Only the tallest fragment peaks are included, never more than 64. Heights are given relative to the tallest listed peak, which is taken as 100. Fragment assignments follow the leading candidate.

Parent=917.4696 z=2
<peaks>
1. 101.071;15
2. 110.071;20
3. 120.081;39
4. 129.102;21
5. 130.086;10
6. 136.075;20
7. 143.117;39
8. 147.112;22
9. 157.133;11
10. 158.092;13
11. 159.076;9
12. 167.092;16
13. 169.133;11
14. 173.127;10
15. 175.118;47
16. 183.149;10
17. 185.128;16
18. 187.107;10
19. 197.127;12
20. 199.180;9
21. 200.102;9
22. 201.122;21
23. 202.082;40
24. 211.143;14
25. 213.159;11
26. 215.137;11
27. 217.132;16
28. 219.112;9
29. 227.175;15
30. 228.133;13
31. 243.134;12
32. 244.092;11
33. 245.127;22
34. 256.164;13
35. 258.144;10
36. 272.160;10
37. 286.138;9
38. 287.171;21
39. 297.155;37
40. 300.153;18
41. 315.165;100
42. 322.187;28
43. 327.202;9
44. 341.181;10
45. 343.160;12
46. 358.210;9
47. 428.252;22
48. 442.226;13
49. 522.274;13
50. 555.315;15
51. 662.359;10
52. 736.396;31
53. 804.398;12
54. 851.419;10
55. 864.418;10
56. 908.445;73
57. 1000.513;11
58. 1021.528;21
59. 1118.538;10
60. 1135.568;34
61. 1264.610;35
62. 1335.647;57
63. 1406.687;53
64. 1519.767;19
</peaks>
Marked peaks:
- 175.118: y1
- 322.187: y2
- 736.396: y6
- 851.419: y7
- 908.445: y8
- 1021.528: y9
- 1135.568: y10
- 1264.610: y11
- 1335.647: y12
- 1406.687: y13
- 1519.767: y14
- 202.082: b2
- 315.165: b3
- 428.252: b4
- 158.092: y1-NH3
- 1118.538: y10-NH3
- 297.155: b3-H2O
- 287.171: a3
- 157.133: int(LA-CO)
- 173.127: int(SL-CO)
- 185.128: int(LA)
- 197.127: int(TI-H2O)
- 199.180: int(LL-CO)
- 201.122: int(SL)
- 215.137: int(TI)
- 227.175: int(LL)
- 228.133: int(NI)
- 244.092: int(Q[Deamidated]N)
- 256.164: int(LAA)
- 286.138: int(IGD)
- 120.081: imm. F
Suggested sequence: NSLLAAQ[Deamidated]NIGDTIAEFR (prob. 98%)
Molecular formula: C79H128N22O28
Monoisotopic mass: 1832.9268 Da
Mass error: -1.2 ppm
Matched intensity: 65%
Cleavages seen: 12 of 16
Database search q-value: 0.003
Measured neutral mass: 1832.925 Da
Stretches of unproven order: N1-S2, T12-E15

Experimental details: Protease: trypsin. Mass spectrometer: Q Exactive HF. Fragmentation method: HCD.